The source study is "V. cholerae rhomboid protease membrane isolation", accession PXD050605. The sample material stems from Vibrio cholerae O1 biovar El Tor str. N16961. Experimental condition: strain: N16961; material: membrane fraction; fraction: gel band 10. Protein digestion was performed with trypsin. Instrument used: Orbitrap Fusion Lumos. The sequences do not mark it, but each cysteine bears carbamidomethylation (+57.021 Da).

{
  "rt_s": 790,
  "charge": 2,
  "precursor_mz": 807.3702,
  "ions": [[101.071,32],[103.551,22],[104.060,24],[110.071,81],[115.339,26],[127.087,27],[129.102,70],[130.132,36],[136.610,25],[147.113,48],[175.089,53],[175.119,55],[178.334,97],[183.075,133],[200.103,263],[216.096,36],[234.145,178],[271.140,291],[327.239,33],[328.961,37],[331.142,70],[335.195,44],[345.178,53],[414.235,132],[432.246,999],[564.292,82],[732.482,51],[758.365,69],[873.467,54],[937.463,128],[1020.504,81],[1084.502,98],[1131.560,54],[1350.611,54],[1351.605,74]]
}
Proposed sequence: AQAMQM[+15.9949]GTM[+15.9949]TVPTSK (confidence 98%)
Error: -0.0 ppm
Explained intensity: 73%
Cleavages seen: 8 of 14
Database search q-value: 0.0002
Protein's organism: Vibrio cholerae
Order not fixed by the main ion series: A1-Q2, M4-Q5, G7-V11
Peaks accounted for: 101.07 imm. Q; 129.10 y1-H2O; 147.11 y1; 183.08 b2-NH3; 200.10 b2; 234.15 y2; 271.14 b3; 331.14 internal-QAM; 335.20 y3; 414.24 y4-H2O; 432.25 y4; 873.47 y9-CH4SO; 937.46 y9; 1020.50 y10-CH4SO; 1084.50 y10